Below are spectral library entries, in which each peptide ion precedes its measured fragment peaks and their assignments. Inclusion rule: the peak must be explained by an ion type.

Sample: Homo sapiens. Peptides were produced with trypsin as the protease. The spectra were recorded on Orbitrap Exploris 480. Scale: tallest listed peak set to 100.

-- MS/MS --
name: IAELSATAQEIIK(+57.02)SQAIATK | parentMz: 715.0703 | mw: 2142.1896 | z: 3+
m/z	intensità	assegnazione
147.111	25	y1
157.133	69	a2
185.129	100	b2
248.161	14	y2
258.108	9	internal QE
286.173	6	a3
314.171	41	b3
319.198	25	y3
401.204	4	internal AELS
430.194	4	internal TAQE
432.281	6	y4
486.292	75	y5-NH3
503.317	6	y5
693.898	11	y12^2
718.409	27	y7
779.942	27	y14^2
806.456	7	y15-H2O^2
815.462	25	y15^2
849.971	11	y16-H2O^2
858.979	49	y16^2
903.526	33	y8
915.519	18	y17^2
971.041	7	y18-H2O^2
980.045	15	y18^2
1015.565	12	y19^2
1016.606	43	y9
1129.692	28	y10
1258.737	28	y11
1386.797	19	y12
1457.834	13	y13
1558.882	6	y14
ID confidence: 90%

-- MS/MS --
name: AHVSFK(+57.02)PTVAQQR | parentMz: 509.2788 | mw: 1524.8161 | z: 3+
m/z	intensità	assegnazione
110.072	10	immonium H
120.081	7	immonium F
171.113	4	internal VA
175.119	9	y1
181.106	16	a2
209.106	45	b2
286.152	2	y2-NH3
303.178	2	y2
308.172	8	b3
333.193	2	internal FK(+57.02)
395.204	3	b4
400.225	14	y7^2
412.725	3	b7^2
414.208	2	y3-NH3
431.237	7	y3
485.598	10	y12^3
492.783	8	y8^2
502.273	32	y4
601.343	31	y5
609.833	9	y10^2
659.368	9	y11^2
702.389	27	y6
781.429	12	y7-H2O
799.442	100	y7
984.561	5	y8
ID confidence: 90%